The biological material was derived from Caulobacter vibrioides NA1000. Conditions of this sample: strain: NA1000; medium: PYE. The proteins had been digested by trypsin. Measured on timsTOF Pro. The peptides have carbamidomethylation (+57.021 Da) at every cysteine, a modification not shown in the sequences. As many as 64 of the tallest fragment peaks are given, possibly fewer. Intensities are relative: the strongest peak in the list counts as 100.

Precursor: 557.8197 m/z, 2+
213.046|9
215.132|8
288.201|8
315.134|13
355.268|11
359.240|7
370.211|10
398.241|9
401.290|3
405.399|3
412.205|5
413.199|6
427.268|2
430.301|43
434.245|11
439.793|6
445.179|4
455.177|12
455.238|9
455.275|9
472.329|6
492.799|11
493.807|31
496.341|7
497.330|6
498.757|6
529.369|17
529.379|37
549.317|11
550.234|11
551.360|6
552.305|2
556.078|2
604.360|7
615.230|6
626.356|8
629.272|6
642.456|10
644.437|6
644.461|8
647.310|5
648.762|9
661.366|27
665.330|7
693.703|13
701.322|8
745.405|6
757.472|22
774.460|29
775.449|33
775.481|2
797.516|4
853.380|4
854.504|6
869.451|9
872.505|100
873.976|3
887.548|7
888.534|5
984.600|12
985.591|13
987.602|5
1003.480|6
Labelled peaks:
m/z 872.51: y8+
m/z 430.30: y4+
m/z 757.47: y7+
m/z 529.37: y5+
m/z 985.59: y9+
m/z 455.18: b4-H2O+
m/z 355.27: y3-H2O+
m/z 642.46: y6+
Best match: ELDDLVGLIK
Conf.: 99%
Precursor mass error: -3.0 ppm
Matched intensity: 31%
Bond coverage: 6 of 9
Protein match: Myo-inositol catabolism protein IolD (iolD, A0A0H3C735)
Taxon: Caulobacter vibrioides
Residues the ladder does not order: G7-K10